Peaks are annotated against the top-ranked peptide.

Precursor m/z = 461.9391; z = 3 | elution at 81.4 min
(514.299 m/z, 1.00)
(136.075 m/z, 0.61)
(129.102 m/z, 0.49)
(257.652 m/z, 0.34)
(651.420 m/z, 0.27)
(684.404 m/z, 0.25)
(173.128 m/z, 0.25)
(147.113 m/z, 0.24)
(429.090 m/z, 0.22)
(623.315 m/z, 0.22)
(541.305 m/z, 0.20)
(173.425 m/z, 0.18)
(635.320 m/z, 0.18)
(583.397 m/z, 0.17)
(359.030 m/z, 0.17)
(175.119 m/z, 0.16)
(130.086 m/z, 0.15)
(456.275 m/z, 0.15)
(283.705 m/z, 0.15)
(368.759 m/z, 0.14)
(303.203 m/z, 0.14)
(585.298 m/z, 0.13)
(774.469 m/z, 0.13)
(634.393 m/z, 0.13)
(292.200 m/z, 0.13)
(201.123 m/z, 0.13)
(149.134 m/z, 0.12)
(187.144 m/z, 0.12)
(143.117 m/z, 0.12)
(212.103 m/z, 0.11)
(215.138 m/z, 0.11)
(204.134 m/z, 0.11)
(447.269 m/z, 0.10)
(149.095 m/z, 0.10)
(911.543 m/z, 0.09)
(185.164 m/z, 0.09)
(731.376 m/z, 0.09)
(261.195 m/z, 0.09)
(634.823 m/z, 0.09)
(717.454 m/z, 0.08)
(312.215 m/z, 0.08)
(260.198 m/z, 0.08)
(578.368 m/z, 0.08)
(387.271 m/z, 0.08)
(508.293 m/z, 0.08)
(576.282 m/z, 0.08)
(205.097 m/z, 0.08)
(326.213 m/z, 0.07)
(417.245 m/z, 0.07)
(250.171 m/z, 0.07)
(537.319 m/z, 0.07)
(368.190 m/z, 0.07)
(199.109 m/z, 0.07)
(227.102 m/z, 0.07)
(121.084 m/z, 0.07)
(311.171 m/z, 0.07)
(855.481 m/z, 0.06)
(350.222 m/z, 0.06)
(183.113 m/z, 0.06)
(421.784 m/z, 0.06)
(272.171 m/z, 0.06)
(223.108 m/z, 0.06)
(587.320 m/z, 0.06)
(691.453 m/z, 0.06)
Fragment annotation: 129.102 = y1-H2O; 130.086 = y1-NH3; 147.113 = y1; 204.134 = y2; 257.652 = y5++; 303.203 = y3; 311.171 = PNV internal; 368.190 = PNVG internal; 417.245 = y4; 514.299 = y5; 541.305 = b10++; 684.404 = y7
Call: [Acetyl]-M[Oxidation]KLGIVGLPNVGK
Estimated confidence: very strong
Also possible: nothing close
Mods: acetylation on the N-terminus and oxidation on M1 | Chemical formula: C62H110N16O17S | Intensity explained: 33% | Precursor neutral mass: 1382.795 Da | Residues whose order the peaks leave open: M1-V6, G7-L8

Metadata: Anaerobic cultures treated 4 h with 50 µM urolithin M6 or DMSO; cells pelleted, PBS-washed, sonicated in Tris/NaCl lysis buffer with protease inhibitors; soluble proteins analysed by untargeted LC-MS/MS on an Orbitrap Fusion. Recorded for this sample: material: cell lysate; treatment: vehicle (DMSO); time: 4 h. The proteins underwent trypsin digestion. Which instrument? Orbitrap Fusion.